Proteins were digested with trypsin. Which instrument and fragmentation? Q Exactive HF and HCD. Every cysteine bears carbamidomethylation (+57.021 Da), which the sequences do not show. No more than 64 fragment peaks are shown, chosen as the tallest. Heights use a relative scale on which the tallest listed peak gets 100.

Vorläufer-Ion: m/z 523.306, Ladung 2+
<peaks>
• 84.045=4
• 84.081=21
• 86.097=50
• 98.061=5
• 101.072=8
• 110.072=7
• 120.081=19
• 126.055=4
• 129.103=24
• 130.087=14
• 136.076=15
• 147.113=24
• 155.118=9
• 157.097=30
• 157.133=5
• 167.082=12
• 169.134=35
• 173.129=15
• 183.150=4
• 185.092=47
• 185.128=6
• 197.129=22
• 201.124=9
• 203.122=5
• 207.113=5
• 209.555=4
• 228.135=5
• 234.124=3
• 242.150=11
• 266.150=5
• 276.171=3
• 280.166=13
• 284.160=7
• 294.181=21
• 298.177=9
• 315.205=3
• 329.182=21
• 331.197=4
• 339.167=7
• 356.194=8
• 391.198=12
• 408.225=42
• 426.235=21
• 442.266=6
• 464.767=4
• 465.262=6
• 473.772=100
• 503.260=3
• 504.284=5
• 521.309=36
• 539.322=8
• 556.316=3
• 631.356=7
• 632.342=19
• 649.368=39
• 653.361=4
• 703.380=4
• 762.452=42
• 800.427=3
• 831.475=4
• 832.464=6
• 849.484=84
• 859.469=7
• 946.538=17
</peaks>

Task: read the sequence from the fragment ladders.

The precursor ion at m/z 523.306 carries charge 2+, so its neutral mass is 1044.597 Da.

y series, read from the C-terminus, beginning at water plus a proton (19.018):
y1 147.113: +128.095 = K
y2 294.181: +147.068 = F
y3 408.225: +114.044 = N
y4 521.309: +113.084 = L/I
y5 649.368: +128.059 = Q
y6 762.452: +113.084 = L/I
y7 849.484: +87.032 = S
y8 946.538: +97.054 = P
Subtracting the last y ion from MH+: 99.07 = V

b ions: N-terminus first, starting mass one proton (1.007):
b2 197.129: +196.122 = a gap that could be P + V
b3 284.160: +87.031 = S

The matched peptide is VPSIQINFK, calculated mass 1044.597 Da. Telling L from I takes more than these masses.

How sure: 99%
Ion assignments: 84.045 imm(Q-NH3), 84.081 imm(K-NH3), 86.097 imm(L/I), 101.072 imm(Q), 120.081 imm(F), 129.103 y1-H2O, 130.087 y1-NH3, 147.113 y1, 157.097 internal-PS-CO, 167.082 internal-PS-H2O, 169.134 a2, 173.129 internal-SI-CO, 185.092 internal-PS, 197.129 b2, 201.124 internal-SI, 228.135 internal-IN, 242.150 internal-IQ, 266.150 b3-H2O, 276.171 y2-H2O, 280.166 internal-PSI-H2O, 284.160 b3, 294.181 y2, 298.177 internal-PSI, 329.182 internal-SIQ, 356.194 internal-QIN, 391.198 y3-NH3, 408.225 y3, 426.235 internal-PSIQ, 442.266 internal-SIQI, 464.767 y8-H2O^2+, 465.262 y8-NH3^2+, 473.772 y8^2+, 503.260 internal-QINF, 504.284 y4-NH3, 521.309 y4, 539.322 internal-PSIQI, 632.342 y5-NH3, 649.368 y5, 653.361 internal-PSIQIN, 762.452 y6, 831.475 y7-H2O, 832.464 y7-NH3, 849.484 y7, 946.538 y8